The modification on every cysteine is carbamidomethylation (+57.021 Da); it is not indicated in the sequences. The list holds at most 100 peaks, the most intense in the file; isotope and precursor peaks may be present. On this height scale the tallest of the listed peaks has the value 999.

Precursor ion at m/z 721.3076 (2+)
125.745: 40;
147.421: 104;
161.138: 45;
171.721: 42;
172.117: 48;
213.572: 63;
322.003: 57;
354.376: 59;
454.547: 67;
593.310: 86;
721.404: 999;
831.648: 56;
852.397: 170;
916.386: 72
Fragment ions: {"916.386": "y8"}
Likeliest peptide: FSQYSM[Oxidation]SSSVM[Oxidation]R [toss-up, 60%]; else none of these [toss-up, 40%]
Precursor neutral mass: 1440.601 Da

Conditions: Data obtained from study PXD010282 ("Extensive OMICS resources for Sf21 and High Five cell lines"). Organisms in this study: Spodoptera frugiperda and Trichoplusia ni. The sample: strain: High Five; material: cells; extract: tryptic peptides, high pH reversed-phase prefractionated; method: MaxQuant Andromeda peak list, HCD FTMS. Protease: trypsin. Fragment peaks have been charge-reduced to 1+ wherever their charge could be determined.